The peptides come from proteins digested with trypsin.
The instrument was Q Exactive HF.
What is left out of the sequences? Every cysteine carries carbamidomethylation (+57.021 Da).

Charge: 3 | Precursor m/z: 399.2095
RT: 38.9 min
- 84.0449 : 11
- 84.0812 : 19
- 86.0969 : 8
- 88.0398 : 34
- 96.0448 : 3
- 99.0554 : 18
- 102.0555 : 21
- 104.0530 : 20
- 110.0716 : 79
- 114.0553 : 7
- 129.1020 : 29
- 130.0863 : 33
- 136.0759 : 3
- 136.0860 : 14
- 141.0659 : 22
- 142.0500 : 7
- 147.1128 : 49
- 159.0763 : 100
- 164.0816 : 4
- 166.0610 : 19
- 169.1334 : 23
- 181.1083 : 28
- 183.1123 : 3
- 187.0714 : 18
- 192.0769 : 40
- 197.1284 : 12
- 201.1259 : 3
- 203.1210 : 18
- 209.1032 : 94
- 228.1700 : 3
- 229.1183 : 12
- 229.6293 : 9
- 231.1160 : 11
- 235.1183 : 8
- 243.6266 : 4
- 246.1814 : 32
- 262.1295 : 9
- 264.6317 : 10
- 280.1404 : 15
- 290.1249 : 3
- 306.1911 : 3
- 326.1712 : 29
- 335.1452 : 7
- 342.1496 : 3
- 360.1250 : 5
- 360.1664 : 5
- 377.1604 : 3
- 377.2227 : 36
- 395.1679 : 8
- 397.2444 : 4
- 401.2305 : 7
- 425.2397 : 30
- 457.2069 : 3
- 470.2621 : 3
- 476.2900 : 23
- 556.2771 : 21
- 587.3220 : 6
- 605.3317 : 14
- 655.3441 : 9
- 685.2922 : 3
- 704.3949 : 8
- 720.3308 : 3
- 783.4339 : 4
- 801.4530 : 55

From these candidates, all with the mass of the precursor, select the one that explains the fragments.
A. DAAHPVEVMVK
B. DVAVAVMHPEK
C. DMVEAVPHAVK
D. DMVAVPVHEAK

Candidate A. Count the b and y ions that match: 11 for A, 1 for B, 2 for C and 1 for D.

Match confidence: 99%
Annotated peaks:
immonium E-H2O 84.0449
immonium K-NH3 84.0812
a1 88.0398
immonium E 102.0555
immonium M 104.0530
immonium H 110.0716
y1-H2O 129.1020
y1-NH3 130.0863
y1 147.1128
a2 159.0763
PV-CO internal 169.1334
AH-CO internal 181.1083
b2 187.0714
PV internal 197.1284
VM-CO internal 203.1210
AH internal 209.1032
y2-H2O 228.1700
VE internal 229.1183
VM internal 231.1160
HP internal 235.1183
y2 246.1814
AAH internal 280.1404
PVE internal 326.1712
b4-H2O 377.1604
y3 377.2227
b4 395.1679
y7²⁺ 401.2305
PVEV internal 425.2397
y4 476.2900
PVEVM internal 556.2771
y5-H2O 587.3220
y5 605.3317
PVEVMV internal 655.3441
y6 704.3949
b7 720.3308
y7 801.4530